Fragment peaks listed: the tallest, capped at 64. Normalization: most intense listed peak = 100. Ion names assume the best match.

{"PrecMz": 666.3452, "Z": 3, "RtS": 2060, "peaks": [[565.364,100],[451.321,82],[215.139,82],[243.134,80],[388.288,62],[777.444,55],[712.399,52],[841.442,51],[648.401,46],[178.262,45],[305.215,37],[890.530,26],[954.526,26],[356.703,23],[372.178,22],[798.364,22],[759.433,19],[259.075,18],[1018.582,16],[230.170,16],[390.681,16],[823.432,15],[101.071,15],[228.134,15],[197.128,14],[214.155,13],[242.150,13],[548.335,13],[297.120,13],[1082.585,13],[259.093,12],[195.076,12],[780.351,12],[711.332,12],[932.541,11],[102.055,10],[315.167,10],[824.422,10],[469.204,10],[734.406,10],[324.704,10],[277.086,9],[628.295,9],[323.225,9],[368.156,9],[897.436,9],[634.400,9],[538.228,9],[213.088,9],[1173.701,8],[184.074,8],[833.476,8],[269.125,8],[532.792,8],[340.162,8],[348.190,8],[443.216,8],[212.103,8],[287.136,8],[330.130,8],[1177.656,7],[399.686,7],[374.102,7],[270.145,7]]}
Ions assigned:
451.321	y1
565.364	y2
712.399	y3
356.703	y3 2+
841.442	y4
954.526	y5
1082.585	y6
243.134	b2
372.178	b3
443.216	b4
628.295	b7
548.335	y2-NH3
648.401	y3-CH4SO
324.704	y3-CH4SO 2+
348.190	y3-NH3 2+
777.444	y4-CH4SO
823.432	y4-H2O
824.422	y4-NH3
890.530	y5-CH4SO
1018.582	y6-CH4SO
532.792	y6-H2O 2+
711.332	b8-H2O
798.364	b9-H2O
897.436	b10-H2O
215.139	a2
214.155	int. QI-CO
228.134	int. VQ
242.150	int. QI
259.075	int. EM(+15.99)-H2O
259.093	int. EE
277.086	int. EM(+15.99)
287.136	int. GGAT
315.167	int. SVQ
330.130	int. EEA
101.071	Imm-Q
102.055	Imm-E
305.215	tag ion
Match: LEEAGGATSVQIEM(+15.99)NK(+304.21)
Match probability: 99%
Mods: oxidation on M14 and a TMTpro tag on K16; Chemical formula: C77[13C]7H142N20[15N]2O31S; Monoisotopic mass: 1996.0108 Da; Intensity explained: 73%; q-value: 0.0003; Residues whose order the peaks leave open: L1-E2, G5-A7, T8-V10

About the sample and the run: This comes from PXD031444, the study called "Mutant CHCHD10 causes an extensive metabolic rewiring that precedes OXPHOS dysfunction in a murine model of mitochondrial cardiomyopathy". The sample originates from Mus musculus. Enzyme used for proteolysis: trypsin. Instrument: Orbitrap Fusion Lumos (fragmentation by HCD).